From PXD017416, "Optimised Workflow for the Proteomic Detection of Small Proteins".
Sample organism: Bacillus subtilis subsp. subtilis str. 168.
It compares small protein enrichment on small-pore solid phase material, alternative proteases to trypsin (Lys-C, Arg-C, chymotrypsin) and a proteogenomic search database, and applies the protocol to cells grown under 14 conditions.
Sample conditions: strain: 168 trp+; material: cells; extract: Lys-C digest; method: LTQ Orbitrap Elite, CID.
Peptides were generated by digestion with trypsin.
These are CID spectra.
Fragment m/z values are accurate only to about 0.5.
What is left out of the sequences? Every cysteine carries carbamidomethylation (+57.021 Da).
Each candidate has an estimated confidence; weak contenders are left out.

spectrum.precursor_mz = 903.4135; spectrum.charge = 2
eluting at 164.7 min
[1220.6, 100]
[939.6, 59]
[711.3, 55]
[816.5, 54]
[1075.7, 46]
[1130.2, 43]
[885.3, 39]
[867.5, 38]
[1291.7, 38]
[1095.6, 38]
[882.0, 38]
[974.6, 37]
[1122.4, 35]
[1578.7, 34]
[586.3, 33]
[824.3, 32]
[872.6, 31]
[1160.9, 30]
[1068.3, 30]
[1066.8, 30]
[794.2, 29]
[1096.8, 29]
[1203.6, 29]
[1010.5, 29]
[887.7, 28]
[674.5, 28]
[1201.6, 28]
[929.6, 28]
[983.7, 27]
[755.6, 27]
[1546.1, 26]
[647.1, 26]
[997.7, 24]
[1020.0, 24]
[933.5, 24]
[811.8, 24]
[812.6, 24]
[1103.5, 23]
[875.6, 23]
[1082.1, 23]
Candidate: [+43.0058]-LWGDAPLADLDFGMNQ (35%)
What each peak is: {"b5": 586.3, "y6": 711.3, "y7": 824.3, "b8": 867.5, "y8": 939.6, "y9": 1010.5, "b10": 1095.6, "b10 13C": 1096.8, "y11-NH3": 1203.6, "y11": 1220.6, "y12": 1291.7}